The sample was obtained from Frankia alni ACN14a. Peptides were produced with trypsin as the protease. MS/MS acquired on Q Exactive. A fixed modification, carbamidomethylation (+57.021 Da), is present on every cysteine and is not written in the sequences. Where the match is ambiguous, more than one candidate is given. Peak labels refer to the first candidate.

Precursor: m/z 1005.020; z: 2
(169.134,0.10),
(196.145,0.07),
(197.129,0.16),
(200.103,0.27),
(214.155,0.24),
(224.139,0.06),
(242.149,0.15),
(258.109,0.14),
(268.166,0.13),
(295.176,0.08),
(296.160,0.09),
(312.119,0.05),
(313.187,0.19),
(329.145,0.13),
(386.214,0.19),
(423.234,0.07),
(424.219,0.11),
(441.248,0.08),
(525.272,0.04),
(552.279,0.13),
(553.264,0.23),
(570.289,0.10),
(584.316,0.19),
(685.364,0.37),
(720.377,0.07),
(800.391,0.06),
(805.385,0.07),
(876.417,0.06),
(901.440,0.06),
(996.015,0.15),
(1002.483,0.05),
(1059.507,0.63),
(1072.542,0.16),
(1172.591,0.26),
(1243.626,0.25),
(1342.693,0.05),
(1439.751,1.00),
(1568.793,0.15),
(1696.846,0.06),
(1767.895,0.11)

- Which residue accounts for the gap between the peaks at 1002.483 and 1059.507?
  The peaks are 57.024 apart, matching glycine (G) with residue mass 57.021.

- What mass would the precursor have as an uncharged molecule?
  2008.025 Da, i.e. (m/z − 1.00728) × 2.

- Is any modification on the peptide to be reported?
  No, nothing to report.

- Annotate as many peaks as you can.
  386.21,y4
584.32,y6
685.36,y7
800.39,y8
901.44,y9
1002.48,y10
1059.51,y11
1172.59,y12
1243.63,y13
1342.69,y14
1439.75,y15
720.38,y15^2+
1568.79,y16
1696.85,y17
1767.90,y18
242.15,b2
313.19,b3
441.25,b4
570.29,b5
224.14,b2-H2O
295.18,b3-H2O
296.16,b3-NH3
423.23,b4-H2O
424.22,b4-NH3
552.28,b5-H2O
553.26,b5-NH3
214.16,a2
996.02,precursor-H2O^2+
169.13,internal PV-CO
197.13,internal PV
200.10,internal AQ
258.11,internal QE
268.17,internal PVA
329.15,internal AQE

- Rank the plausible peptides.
  1. QIAQEPVAIGTTDTPTPGGR (0.99)

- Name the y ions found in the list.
  y4, y6, y7, y8, y9, y10, y11, y12, y13, y14, y15, y16, y17 and y18.

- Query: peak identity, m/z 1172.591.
  For m/z 1172.591, the assignment is y12: the last 12 residues (IGTTDTPTPGGR), charge 1+.

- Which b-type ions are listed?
  b2, b3, b4 and b5.